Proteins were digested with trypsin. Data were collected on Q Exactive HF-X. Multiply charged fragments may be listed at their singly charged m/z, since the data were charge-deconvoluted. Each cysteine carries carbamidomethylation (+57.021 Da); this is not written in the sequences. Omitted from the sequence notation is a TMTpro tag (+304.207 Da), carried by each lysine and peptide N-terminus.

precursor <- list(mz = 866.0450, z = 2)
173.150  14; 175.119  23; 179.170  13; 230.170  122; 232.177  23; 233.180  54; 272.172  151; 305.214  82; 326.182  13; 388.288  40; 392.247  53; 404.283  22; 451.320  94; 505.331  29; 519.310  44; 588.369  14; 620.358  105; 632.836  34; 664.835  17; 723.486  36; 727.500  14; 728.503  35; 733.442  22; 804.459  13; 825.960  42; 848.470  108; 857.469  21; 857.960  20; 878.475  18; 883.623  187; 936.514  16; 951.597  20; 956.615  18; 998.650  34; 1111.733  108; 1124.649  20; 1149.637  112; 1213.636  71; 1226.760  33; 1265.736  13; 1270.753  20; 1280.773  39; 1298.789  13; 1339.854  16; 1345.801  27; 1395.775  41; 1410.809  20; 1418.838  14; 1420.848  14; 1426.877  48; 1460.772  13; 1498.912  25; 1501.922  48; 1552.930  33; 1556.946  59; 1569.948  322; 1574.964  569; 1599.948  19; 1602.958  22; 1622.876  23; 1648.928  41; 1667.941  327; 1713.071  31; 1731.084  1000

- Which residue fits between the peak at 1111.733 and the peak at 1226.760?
  The separation is 115.027, consistent with aspartate (D) at residue mass 115.027.

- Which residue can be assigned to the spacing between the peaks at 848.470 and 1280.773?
  Spacing 432.303 -> lysine (K) with a TMTpro tag, residue mass 432.302.

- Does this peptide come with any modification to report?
  The answer is no.

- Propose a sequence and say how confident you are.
  SIDLDKK
Reliability: confident, 99%

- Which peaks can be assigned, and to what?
  305.214 is intact tag, 392.247 is b1, 451.320 is y1, 505.331 is b2, 620.358 is b3, 733.442 is b4, 848.470 is b5, 883.623 is y2, 998.650 is y3, 1111.733 is y4, 1226.760 is y5, 1280.773 is b6, 1339.854 is y6, 1731.084 is parent

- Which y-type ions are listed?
  y1, y2, y3, y4, y5 and y6.

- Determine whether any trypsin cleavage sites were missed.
  Missed sites: 1, after K6.

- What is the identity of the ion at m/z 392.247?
  m/z: 392.247 | Ion: b1 | Description: the first residue (S), charge 1+

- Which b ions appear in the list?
  b1, b2, b3, b4, b5 and b6.